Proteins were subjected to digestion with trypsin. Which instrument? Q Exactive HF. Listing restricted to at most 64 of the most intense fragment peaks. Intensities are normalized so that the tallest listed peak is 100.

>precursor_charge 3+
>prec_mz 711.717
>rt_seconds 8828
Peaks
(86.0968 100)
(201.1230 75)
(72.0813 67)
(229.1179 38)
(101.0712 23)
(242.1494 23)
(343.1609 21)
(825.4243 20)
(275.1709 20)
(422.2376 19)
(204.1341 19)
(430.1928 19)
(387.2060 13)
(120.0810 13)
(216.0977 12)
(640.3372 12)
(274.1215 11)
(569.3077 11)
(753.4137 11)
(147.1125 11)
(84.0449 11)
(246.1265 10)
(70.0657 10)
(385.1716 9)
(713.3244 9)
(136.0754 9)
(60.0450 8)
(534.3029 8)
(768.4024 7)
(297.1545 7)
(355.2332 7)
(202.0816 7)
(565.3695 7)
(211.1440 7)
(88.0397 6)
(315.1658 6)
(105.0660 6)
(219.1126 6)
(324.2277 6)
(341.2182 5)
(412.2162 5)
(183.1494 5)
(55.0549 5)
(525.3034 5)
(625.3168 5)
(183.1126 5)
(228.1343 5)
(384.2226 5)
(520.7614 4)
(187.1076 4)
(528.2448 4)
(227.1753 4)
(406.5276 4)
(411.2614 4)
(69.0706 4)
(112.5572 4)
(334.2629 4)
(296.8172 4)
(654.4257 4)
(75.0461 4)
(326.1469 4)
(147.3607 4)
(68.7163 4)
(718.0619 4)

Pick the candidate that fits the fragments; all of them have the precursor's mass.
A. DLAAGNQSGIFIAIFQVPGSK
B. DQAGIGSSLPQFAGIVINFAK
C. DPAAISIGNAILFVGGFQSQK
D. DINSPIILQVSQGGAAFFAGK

Answer: D
Matches among the b and y ions: 2 for A, 2 for B, 2 for C and 12 for D.

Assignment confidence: 0.99
Peaks accounted for: 147.1125: y1, 204.1341: y2, 275.1709: y3, 422.2376: y4, 569.3077: y5, 768.4024: y8, 825.4243: y9, 520.7614: y11(2+), 229.1179: b2, 343.1609: b3, 430.1928: b4, 753.4137: b7, 187.1076: y2-17, 625.3168: y13-18(2+), 88.0397: a1, 201.1230: a2, 315.1658: a3, 183.1494: int. PI-28, 202.0816: int. NS, 211.1440: int. PI, 216.0977: int. SQ, 219.1126: int. AF, 227.1753: int. II, 228.1343: int. IN, 242.1494: int. LQ, 324.2277: int. PII, 341.2182: int. LQV, 355.2332: int. ILQ, 411.2614: int. SPII, 412.2162: int. INSP, 565.3695: int. PIILQ, 60.0450: immonium S, 70.0657: immonium P, 72.0813: immonium V, 84.0449: immonium Q-17, 86.0968: immonium L/I, 101.0712: immonium Q, 120.0810: immonium F